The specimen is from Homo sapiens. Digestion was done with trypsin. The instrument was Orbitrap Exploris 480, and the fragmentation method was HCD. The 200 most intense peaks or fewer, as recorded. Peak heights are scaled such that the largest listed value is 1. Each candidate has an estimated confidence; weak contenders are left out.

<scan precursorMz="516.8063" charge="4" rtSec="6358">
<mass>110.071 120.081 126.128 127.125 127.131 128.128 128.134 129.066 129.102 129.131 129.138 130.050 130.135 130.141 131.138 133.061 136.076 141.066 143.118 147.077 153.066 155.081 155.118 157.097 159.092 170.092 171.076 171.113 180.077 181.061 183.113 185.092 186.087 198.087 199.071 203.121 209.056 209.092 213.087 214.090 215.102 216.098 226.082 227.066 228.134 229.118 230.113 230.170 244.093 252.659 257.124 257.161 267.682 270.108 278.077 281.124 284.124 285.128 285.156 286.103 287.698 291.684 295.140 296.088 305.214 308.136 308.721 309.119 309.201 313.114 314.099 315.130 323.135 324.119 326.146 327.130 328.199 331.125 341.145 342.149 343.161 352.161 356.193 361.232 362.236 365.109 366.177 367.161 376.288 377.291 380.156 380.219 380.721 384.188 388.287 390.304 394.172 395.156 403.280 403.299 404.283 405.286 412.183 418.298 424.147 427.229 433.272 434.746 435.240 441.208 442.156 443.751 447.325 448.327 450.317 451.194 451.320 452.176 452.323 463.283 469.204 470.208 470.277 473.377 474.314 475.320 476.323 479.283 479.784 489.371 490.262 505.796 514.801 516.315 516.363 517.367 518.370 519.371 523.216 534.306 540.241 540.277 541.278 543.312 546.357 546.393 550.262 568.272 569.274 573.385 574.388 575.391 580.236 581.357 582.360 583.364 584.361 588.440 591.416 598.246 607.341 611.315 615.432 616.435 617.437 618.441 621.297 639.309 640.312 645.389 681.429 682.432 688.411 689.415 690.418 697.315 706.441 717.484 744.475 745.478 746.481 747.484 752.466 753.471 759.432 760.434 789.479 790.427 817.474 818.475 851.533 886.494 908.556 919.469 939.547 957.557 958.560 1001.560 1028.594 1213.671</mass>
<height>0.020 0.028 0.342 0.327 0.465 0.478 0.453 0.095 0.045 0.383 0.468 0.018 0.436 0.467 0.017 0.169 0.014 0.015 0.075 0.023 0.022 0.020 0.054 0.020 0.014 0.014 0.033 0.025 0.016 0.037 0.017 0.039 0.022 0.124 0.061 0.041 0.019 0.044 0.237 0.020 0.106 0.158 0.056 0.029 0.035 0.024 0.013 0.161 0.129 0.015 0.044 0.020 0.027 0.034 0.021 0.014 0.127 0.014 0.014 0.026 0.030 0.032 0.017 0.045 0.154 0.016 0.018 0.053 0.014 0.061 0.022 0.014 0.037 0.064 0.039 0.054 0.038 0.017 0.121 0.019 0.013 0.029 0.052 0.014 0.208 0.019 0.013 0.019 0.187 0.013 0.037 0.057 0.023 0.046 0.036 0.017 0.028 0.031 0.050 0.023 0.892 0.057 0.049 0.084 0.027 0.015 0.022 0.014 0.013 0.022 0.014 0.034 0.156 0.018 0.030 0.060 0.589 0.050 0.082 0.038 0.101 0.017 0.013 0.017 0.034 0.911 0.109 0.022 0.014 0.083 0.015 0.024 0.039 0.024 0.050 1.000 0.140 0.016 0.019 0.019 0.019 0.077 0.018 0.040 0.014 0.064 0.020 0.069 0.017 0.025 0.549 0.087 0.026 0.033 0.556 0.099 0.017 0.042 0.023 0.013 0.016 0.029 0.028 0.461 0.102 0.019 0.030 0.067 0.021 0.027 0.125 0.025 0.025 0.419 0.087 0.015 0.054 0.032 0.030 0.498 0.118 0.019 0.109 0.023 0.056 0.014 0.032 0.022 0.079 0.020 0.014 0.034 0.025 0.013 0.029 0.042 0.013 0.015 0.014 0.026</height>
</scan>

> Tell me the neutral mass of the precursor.
In daltons, 2063.196, from (m/z − 1.00728) × 4.

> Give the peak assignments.
y1 (451.320) | y2 (582.360) | y2++ (291.684) | y3 (681.429) | y4 (752.466) | y5 (851.533) | y6 (908.556) | b1 (404.283) | b3 (616.435) | b4 (745.478) | b6 (957.557) | b7 (1028.594) | b10 (1213.671) | b6-H2O (939.547) | a1 (376.288) | a2 (489.371) | a3 (588.440) | a4 (717.484) | int(GAG) (186.087) | int(AGV) (228.134) | int(DAG) (244.093) | int(AGAG) (257.124) | int(PDA) (284.124) | int(GAGV) (285.156) | int(DAGA) (315.130) | int(PDAG) (341.145) | int(PDAGA) (412.183) | int(PDAGAG) (469.204) | intact tag (305.214) | reporter ion (126.128) | reporter ion (127.125) | reporter ion (127.131) | reporter ion (128.128) | reporter ion (128.134) | reporter ion (129.131) | reporter ion (129.138) | reporter ion (130.135) | reporter ion (130.141) | reporter ion (131.138) | int(PDA) isotope (285.128) | int(PDAG) isotope (342.149) | a1 isotope (377.291) | b1 isotope (405.286) | y1 isotope (452.323) | int(PDAGAG) isotope (470.208) | y2 isotope (583.364) | b3 isotope (617.437) | b3 2nd isotope (618.441) | y3 isotope (682.432) | b4 isotope (746.481) | b4 2nd isotope (747.484) | y4 isotope (753.471) | b6 isotope (958.560)

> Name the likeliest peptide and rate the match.
[TMTpro]-VLVEPDAGAGVAVMK[TMTpro]
How sure: very high, 99%

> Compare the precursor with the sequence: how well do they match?
The error is +0.7 ppm, given a calculated m/z of 516.8059.

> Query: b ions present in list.
b1, b3, b4, b6, b7 and b10.